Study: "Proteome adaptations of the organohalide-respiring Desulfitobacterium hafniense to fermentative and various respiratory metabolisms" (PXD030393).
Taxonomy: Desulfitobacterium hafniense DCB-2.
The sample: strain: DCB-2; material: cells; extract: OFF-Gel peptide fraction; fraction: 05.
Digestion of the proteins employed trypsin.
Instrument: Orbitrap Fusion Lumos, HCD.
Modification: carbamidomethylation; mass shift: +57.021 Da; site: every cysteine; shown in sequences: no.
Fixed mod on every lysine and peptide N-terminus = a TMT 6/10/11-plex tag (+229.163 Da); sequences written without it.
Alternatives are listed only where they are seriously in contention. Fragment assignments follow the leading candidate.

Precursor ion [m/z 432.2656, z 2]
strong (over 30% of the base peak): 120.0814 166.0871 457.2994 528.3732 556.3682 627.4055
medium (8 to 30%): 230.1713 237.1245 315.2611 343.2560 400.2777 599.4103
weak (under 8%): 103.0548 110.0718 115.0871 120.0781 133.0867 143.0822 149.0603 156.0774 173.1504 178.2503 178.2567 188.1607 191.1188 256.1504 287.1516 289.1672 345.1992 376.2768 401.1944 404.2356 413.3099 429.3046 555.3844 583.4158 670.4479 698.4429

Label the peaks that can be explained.
y1: 166.09
y2: 237.12
b1: 343.26
b2: 400.28
b3: 457.30
b4: 556.37
b5: 627.41
b6: 698.44
a1: 315.26
a3: 429.30
a4: 528.37
a5: 599.41
a6: 670.45
int AA-28: 115.09
int AA: 143.08
F immonium: 120.08
tag ion: 230.17

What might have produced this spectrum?
#1 LGGVAAF: 99%

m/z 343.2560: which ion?
The ion b1 accounts for m/z 343.2560: the first residue (L), charge 1+.

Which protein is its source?
Protein RecA (recA, B8G068), residues 87 to 93.